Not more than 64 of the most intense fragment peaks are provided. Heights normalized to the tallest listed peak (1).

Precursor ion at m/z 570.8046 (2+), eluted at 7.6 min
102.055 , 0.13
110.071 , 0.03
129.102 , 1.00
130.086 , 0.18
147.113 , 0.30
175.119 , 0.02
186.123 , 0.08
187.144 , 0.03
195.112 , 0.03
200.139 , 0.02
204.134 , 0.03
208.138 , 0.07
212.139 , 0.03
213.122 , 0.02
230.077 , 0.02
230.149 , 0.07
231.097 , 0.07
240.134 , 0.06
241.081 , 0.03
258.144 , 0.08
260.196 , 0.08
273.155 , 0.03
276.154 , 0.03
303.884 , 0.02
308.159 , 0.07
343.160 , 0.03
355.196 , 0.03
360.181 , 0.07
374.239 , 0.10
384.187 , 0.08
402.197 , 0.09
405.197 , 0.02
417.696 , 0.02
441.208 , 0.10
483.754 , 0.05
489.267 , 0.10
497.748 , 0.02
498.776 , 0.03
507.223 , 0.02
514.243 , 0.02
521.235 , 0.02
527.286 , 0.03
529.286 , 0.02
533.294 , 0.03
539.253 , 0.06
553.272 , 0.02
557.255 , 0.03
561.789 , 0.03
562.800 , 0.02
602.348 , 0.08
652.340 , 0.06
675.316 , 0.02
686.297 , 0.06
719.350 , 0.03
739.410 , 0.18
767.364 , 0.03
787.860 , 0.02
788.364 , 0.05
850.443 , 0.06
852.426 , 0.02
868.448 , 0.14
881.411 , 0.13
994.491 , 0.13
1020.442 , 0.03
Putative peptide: SGKEHIDNIK, probability 99%
Formula: C48H81N15O17
Theoretical neutral mass: 1139.5935 Da
Share of listed intensity explained: 76%
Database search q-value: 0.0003
From protein: Caveolae-associated protein 4 (CAVIN4, Q5BKX8)
Residues: 190-199
Taxon: Homo sapiens
Order taken from the database: none
Fragment ions:
y1 147.11
y2 260.20
y3 374.24
y4 489.27
y5 602.35
y6 739.41
y7 868.45
y8(2+) 498.78
y9(2+) 527.29
b3 273.16
b4 402.20
b5 539.25
b6 652.34
b7 767.36
b7(2+) 384.19
b8 881.41
b8(2+) 441.21
b9 994.49
b9(2+) 497.75
y1-H2O 129.10
y1-NH3 130.09
y7-H2O 850.44
GK internal 186.12
DN internal 230.08
KE-CO internal 230.15
KE-H2O internal 240.13
KE internal 258.14
IDN internal 343.16
immonium E 102.06
immonium H 110.07

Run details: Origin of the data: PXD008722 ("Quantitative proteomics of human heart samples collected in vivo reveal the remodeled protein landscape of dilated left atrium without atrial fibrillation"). Sampled organism(s): Homo sapiens. Conditions of this sample: material: right atrium biopsy; clinical group: mitral valve regurgitation; fraction: 1. Protease: trypsin. MS2 spectra: HCD, acquired on Q Exactive.